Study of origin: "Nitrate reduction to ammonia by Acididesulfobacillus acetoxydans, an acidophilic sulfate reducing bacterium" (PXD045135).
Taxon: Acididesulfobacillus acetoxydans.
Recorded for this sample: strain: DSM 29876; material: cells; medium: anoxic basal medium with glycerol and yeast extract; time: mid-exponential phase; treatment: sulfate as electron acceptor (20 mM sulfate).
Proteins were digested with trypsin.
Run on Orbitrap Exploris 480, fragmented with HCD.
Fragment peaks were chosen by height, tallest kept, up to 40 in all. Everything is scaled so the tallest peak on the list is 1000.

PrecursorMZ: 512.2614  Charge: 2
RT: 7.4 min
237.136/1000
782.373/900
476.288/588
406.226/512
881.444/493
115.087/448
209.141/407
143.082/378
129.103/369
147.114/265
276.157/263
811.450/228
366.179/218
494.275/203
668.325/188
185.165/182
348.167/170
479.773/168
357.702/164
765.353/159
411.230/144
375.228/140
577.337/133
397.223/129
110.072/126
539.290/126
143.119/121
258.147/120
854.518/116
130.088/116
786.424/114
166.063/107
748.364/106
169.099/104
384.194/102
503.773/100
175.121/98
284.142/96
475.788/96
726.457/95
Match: AAVNEQTYK
Estimated probability: 0.99
Elemental formula: C44H70N12O16
Monoisotopic mass: 1022.5033 Da
Mass error: +4.9 ppm
Intensity explained: 37%
Cleavages seen: 6 of 8
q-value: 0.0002
Source protein: Bacterial extracellular solute-binding protein (DEACI_1310, A0A8S0XVX2)
Position in protein: 363-371
Protein's organism: Acididesulfobacillus acetoxydans
Observed mass: 1022.508 Da
Peaks accounted for: 147.114 = y1; 411.230 = y3; 539.290 = y4; 668.325 = y5; 782.373 = y6; 881.444 = y7; 143.082 = b2; 129.103 = y1-H2O; 130.088 = y1-NH3; 765.353 = y6-NH3; 115.087 = a2